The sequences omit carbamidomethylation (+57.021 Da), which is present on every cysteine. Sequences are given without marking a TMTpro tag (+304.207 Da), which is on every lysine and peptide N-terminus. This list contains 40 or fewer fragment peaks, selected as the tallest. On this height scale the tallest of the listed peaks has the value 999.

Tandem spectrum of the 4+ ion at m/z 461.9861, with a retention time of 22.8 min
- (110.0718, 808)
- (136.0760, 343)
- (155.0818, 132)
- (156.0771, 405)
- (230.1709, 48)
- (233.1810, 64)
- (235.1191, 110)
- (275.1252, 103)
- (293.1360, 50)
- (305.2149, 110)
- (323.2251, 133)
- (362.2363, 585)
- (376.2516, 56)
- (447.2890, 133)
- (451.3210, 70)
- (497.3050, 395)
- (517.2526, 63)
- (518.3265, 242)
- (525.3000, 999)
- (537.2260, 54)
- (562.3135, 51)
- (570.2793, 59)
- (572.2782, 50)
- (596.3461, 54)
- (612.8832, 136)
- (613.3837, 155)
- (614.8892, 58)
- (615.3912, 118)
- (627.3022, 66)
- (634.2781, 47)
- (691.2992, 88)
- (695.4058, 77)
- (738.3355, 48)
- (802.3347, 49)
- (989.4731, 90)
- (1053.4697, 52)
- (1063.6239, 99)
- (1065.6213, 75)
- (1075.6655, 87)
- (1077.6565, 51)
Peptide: GYLGPPHQGPPM(+15.99)HH
ID confidence: firm, 98%
Other candidates: none
Modified residues: oxidation on M12 | Molecular formula: C77[13C]7H122N22[15N]2O21S | Theoretical neutral mass: 1843.9113 Da | Matched intensity: 73% | Bond coverage: 9 of 13 | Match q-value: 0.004 | Observed mass: 1843.915 Da | Termini: one end was not made by the enzyme
Fragment assignments:
525.3000  b2
110.0718  imm. H
362.2363  b1
156.0771  y1
497.3050  a2
136.0760  imm. Y
155.0818  internal GP
305.2149  tag ion
235.1191  internal PH
275.1252  y2-18
989.4731  y9-64
691.2992  y6
695.4058  b4
627.3022  y6-64
517.2526  internal PPHQG
570.2793  y5-64
537.2260  y4
1053.4697  y9
293.1360  y2
802.3347  y7-17
634.2781  y5

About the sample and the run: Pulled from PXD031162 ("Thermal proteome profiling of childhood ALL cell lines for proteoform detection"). Derived from Homo sapiens. Sample details: material: cells; health: childhood B cell precursor acute lymphoblastic leukemia; extract: soluble protein after heat treatment; fraction: 55. Digested with trypsin. Instrument = Q Exactive HF; fragmentation = HCD.